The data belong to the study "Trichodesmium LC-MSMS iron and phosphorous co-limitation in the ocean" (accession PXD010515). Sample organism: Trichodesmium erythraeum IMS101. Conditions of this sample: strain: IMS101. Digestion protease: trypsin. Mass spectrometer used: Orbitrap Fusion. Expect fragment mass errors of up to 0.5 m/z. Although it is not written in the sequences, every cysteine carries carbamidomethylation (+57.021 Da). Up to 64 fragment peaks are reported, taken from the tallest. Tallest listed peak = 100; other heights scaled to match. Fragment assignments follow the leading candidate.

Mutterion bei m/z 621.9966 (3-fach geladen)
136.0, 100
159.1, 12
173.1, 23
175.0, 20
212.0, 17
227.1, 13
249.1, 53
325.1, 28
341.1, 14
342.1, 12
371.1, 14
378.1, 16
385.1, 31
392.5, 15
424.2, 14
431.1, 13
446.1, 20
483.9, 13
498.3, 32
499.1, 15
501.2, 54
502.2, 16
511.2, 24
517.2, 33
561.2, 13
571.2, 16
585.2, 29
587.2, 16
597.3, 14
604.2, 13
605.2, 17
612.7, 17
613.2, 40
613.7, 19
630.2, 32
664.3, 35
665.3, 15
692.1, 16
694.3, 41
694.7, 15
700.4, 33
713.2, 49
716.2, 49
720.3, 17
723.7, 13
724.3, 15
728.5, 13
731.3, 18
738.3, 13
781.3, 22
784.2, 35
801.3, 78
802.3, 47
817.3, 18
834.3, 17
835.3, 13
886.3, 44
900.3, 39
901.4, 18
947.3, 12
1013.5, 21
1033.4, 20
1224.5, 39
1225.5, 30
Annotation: y1 +R (175.0) | y4 +PQT (501.2) | y5 +Y (664.3) | y6 +H (801.3) | y7 +V (900.3) | y8 +L (1013.5) | y10 +PN (1224.5) | y10^2 (613.2) | y11^2 +Y (694.3) | b3 +YLT (378.1) | b12^2 (731.3) | a2 (249.1) | imm Y (136.0) | y4 13C (502.2) | y5 13C (665.3) | y6 13C (802.3) | y7 13C (901.4) | y10 13C (1225.5)
Assignment: YLTVYPNLVHYPQTR
Probability correct: 0.99
Modifications: none
Molecular formula: C88H130N22O23
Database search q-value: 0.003
Observed mass: 1862.968 Da
Order not fixed by the main ion series: Y1-T3, P6-N7, Q13-T14